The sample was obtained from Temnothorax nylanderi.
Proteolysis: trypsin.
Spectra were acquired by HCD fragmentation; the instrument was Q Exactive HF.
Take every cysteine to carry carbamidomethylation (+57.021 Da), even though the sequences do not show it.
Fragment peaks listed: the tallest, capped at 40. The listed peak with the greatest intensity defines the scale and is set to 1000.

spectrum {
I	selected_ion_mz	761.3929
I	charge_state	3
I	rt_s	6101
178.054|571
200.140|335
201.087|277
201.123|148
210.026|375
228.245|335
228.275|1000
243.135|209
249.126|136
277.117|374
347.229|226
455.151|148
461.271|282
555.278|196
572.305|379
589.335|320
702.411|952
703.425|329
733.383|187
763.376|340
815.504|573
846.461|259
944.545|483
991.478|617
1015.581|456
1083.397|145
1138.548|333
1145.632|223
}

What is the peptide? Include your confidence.
  AKVGDYEVEFEAELLQNSIK (very high, 99%)

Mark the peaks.
- 347.229: y3
- 461.271: y4
- 589.335: y5
- 702.411: y6
- 815.504: y7
- 944.545: y8
- 1015.581: y9
- 200.140: b2
- 763.376: b7
- 991.478: b9
- 1138.548: b10
- 572.305: y5-NH3
- 201.087: int EA
- 201.123: int SI
- 243.135: int EL
- 249.126: int EF-CO
- 277.117: int EF

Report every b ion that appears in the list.
b2, b7, b9 and b10.